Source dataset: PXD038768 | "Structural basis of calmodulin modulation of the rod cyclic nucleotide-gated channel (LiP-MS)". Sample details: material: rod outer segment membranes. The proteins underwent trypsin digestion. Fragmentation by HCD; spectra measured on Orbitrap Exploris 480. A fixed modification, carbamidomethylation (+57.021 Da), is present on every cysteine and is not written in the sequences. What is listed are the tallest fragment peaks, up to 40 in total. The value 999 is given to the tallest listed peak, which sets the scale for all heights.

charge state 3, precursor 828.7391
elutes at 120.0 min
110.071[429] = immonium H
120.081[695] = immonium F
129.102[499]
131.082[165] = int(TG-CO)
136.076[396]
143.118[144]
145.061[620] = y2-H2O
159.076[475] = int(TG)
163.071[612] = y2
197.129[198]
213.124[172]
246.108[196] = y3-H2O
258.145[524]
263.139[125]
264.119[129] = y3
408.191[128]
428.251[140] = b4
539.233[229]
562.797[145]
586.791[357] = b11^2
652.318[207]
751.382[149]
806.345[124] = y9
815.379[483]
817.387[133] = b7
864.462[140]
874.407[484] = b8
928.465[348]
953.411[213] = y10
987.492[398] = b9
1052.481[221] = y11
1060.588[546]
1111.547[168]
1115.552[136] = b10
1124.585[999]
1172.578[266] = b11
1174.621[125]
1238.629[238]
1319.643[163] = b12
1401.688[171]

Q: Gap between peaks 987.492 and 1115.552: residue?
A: The two peaks differ by 128.060; this matches glutamine (Q), residue mass 128.059.

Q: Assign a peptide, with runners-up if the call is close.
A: KLADQCTGLQGFLVFHSFGGGTGS
Certainty: 0.99
Close rivals: n/a

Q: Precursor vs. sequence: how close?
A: Expected m/z 828.7374; deviation +2.1 ppm.